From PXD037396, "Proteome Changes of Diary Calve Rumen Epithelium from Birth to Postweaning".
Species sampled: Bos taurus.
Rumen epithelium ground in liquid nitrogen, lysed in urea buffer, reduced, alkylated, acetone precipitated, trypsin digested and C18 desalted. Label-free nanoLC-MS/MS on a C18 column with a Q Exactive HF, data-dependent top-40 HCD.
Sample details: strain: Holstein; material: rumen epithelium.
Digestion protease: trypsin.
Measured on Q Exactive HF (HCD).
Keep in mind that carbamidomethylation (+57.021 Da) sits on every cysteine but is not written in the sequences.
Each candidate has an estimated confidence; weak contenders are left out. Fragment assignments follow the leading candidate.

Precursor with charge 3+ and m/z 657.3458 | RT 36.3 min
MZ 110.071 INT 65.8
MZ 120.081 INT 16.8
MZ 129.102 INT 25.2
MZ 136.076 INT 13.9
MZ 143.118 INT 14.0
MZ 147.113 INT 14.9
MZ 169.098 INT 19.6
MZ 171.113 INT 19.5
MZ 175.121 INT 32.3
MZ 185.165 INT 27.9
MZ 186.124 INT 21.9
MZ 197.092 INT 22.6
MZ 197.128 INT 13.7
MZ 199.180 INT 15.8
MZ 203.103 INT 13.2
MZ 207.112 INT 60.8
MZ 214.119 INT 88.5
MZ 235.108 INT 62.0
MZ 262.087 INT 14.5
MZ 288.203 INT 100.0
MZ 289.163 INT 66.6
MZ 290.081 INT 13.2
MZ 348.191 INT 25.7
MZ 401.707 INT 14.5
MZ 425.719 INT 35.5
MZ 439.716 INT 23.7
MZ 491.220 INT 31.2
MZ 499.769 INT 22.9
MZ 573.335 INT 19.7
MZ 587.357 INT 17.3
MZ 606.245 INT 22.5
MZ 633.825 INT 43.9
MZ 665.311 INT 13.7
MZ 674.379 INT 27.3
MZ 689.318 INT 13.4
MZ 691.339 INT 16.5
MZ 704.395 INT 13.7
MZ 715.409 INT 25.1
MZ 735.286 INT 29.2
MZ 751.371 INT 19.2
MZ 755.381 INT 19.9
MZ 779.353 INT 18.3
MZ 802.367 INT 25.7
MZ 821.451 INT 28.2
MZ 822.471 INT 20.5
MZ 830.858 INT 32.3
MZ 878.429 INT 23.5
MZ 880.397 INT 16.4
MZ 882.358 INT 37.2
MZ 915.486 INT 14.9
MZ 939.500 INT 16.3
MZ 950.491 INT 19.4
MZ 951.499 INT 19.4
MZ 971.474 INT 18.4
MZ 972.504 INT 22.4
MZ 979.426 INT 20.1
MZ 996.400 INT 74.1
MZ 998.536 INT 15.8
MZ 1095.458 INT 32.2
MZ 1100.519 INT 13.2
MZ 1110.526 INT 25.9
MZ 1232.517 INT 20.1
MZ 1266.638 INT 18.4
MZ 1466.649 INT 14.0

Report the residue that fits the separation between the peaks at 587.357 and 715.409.
A gap of 128.052 fits glutamine (Q), residue mass 128.059.

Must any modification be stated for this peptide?
No, none.

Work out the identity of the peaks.
175.121 y1 +R, 288.203 y2 +L, 587.357 y5 +LAD, 715.409 y6 +Q, 939.500 y8 +SH, 1266.638 y11 +PET, 633.825 y11(2+), 691.339 y12(2+) +D, 755.381 y13(2+) +K, 235.108 b2 +SF, 348.191 b3 +L, 704.395 b6 +LKD, 207.112 a2, 110.071 imm. H, 120.081 imm. F

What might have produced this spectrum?
SFLLKDPETSHQLADLR
ID confidence: 0.99
Alternative assignments: nothing close
Looks chimeric with: TTCEFTGDILR, 2+, precursor 656.81. Ions: 203.103 b2, 573.335 y5, 674.379 y6, 821.451 y7, 950.491 y8, 1110.526 y9